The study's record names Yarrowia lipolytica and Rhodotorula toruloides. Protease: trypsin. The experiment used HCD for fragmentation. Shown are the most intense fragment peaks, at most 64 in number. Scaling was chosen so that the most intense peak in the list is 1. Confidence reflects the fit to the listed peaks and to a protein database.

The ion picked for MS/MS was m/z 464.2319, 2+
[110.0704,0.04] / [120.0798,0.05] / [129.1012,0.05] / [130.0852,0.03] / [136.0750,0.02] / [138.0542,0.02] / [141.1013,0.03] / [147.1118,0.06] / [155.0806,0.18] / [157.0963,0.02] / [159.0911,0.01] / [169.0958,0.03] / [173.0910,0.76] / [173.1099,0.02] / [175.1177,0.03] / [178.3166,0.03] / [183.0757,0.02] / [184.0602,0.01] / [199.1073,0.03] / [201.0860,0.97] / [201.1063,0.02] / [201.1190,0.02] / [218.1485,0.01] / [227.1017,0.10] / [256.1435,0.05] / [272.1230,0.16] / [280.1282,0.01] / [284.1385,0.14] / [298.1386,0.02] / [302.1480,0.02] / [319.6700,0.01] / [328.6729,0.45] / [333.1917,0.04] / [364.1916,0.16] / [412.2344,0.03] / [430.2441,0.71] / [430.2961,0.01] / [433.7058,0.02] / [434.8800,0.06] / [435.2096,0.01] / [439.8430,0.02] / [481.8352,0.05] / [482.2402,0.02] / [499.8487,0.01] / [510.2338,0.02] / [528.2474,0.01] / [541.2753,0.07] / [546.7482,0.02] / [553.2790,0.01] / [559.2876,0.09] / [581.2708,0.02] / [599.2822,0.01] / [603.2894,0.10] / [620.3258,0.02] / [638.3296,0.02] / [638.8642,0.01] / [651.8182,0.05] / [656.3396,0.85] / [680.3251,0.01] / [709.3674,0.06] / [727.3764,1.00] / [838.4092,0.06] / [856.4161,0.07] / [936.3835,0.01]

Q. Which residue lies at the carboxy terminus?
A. It is lysine (K).

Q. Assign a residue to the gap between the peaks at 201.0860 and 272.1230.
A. Peak-to-peak difference 71.0370; matches alanine (A), residue mass 71.0371.

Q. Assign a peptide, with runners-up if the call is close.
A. AEAPEPWK (very high, 99%)

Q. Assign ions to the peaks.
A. y1-H2O 129.10 | y1-NH3 130.09 | AP-CO internal 141.10 | y1 147.11 | imm(W) 159.09 | AP internal 169.10 | a2 173.09 | b2-H2O 183.08 | PE-CO internal 199.11 | b2 201.09 | PE internal 227.10 | PW-CO internal 256.14 | b3 272.12 | EAP-H2O internal 280.13 | PW internal 284.14 | EAP internal 298.14 | y5-H2O++ 319.67 | y5++ 328.67 | y2 333.19 | y6++ 364.19 | y3-H2O 412.23 | y3 430.24 | PEPW internal 510.23 | y4-H2O 541.28 | y4 559.29 | y5-H2O 638.33 | y5 656.34 | y6-H2O 709.37 | y6 727.38 | y7-H2O 838.41 | y7 856.42

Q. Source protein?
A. Succinate dehydrogenase assembly factor 2, mitochondrial (FGENESH: predicted gene_2.167, A0A0K3C913, Rhodotorula toruloides), residues 161 to 168 (shared; other genes: 3).

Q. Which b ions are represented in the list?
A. b2 and b3.

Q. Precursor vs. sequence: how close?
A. The calculated m/z is 464.2322, so the error is -0.6 ppm.

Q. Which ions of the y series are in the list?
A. y1, y2, y3, y4, y5, y6 and y7.